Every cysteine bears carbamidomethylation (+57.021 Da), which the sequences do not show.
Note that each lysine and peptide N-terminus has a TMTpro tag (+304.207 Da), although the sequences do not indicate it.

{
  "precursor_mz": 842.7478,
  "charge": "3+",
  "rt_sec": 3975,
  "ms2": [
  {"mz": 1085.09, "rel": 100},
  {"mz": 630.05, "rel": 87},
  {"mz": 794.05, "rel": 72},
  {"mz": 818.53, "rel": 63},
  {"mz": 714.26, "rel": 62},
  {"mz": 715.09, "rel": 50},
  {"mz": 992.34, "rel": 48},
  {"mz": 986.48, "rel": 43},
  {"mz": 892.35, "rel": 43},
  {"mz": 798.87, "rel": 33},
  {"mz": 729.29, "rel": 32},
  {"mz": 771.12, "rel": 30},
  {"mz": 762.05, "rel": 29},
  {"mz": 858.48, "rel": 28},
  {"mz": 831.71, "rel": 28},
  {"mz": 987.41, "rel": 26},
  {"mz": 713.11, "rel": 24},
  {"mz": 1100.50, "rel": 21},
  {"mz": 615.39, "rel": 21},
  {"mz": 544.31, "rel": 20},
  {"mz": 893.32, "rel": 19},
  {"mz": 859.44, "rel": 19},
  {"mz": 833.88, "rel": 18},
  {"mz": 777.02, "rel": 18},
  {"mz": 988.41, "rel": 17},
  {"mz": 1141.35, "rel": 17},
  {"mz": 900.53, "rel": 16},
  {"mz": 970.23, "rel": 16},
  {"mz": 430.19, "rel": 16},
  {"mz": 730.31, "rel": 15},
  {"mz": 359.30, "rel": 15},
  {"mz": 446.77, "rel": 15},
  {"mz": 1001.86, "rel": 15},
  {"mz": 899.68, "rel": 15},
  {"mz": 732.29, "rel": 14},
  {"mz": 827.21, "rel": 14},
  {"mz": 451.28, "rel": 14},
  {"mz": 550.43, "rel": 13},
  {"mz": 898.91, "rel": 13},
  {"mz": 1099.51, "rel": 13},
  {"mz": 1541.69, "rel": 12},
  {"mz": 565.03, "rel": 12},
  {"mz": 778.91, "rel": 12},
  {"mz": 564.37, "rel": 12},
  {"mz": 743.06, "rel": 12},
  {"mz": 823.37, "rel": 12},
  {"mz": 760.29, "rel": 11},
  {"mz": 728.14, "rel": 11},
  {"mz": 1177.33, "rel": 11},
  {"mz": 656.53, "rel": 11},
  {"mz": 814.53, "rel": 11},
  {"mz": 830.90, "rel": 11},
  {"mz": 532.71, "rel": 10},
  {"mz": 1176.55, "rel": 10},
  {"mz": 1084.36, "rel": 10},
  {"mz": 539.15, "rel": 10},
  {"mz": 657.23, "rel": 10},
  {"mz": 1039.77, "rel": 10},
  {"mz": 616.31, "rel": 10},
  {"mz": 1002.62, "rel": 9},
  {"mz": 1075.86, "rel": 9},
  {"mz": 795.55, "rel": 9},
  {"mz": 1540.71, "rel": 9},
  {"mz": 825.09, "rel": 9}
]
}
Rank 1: IADQCPSS[Phospho]LAIQENANALAR
Certainty: 0.70
Close rivals: IADQCPS[Phospho]SLAIQENANALAR 0.30
Source protein: Fructose-bisphosphate aldolase B (Aldob, Q91Y97)
Location: 154-173
Protein's organism: Mus musculus
Labelled peaks under the best match:
| m/z | ion |
|---|---|
| 359.30 | y3+ |
| 430.19 | y4+ |
| 544.31 | y5+ |
| 550.43 | y10++ |
| 615.39 | y6+ |
| 616.31 | y6+ 13C |
| 714.26 | b10++ |
| 729.29 | y7+ |
| 730.31 | y7+ 13C |
| 732.29 | b4+ |
| 762.05 | b11-H2O++ |
| 771.12 | b11++ |
| 858.48 | y8+ |
| 859.44 | y8+ 13C |
| 892.35 | b5+ |
| 893.32 | b5+ 13C |
| 899.68 | b13++ |
| 986.48 | y9+ |
| 987.41 | y9+ 13C |
| 992.34 | b15++ |
| 1084.36 | b17++ |
| 1099.51 | y10+ |
| 1141.35 | b18++ |
| 1176.55 | b19++ |
| 1540.71 | b11+ |

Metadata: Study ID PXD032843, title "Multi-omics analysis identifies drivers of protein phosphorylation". The sample was taken from Mus musculus. Sample details: strain: Collaborative Cross strains (mixed in multiplex); material: kidney; treatment: fasted 6 hours; extract: Fe-NTA phosphopeptide enrichment; multiplexed samples: male and female mice of 58 Collaborative Cross strains plus pooled reference. Proteolysis was carried out with trypsin. Which fragmentation method? CID. Fragment m/z values are accurate only to about 0.5.